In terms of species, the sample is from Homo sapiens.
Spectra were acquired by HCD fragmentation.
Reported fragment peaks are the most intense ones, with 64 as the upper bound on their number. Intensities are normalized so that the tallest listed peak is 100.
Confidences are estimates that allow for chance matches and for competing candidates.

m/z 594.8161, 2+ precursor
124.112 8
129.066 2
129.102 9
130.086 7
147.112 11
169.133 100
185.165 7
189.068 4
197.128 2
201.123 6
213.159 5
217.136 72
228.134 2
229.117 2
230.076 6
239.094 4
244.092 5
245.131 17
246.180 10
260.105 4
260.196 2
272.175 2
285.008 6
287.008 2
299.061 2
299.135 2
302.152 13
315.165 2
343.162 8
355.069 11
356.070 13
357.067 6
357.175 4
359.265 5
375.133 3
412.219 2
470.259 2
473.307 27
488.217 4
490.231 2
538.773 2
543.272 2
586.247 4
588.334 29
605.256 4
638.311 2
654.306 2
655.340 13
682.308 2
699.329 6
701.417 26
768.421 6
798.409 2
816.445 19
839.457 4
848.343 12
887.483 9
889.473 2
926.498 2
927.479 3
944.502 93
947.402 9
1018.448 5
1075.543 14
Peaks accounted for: 147.11 [y1], 246.18 [y2], 359.27 [y3], 473.31 [y4], 588.33 [y5], 701.42 [y6], 816.45 [y7], 887.48 [y8], 944.50 [y9], 1075.54 [y10], 245.13 [b2], 302.15 [b3], 488.22 [b5], 129.10 [y1-H2O], 130.09 [y1-NH3], 926.50 [y9-H2O], 927.48 [y9-NH3], 217.14 [a2], 129.07 [GA internal], 185.17 [IV-CO internal], 189.07 [MG internal], 201.12 [DL-CO internal], 213.16 [IV internal], 228.13 [NI internal], 229.12 [DL internal], 230.08 [N(deam)N internal], 244.09 [GAD internal], 260.11 [MGA internal], 343.16 [LN(deam)N internal], 357.18 [GADL internal], 375.13 [MGAD internal]
Candidates: {"LMGADLN(deam)NIVK": "95%"}
Chemical formula: C51H89N13O17S
Calculated mass: 1187.6220 Da
Cleavages seen: 10 of 10
Neutral mass: 1187.618 Da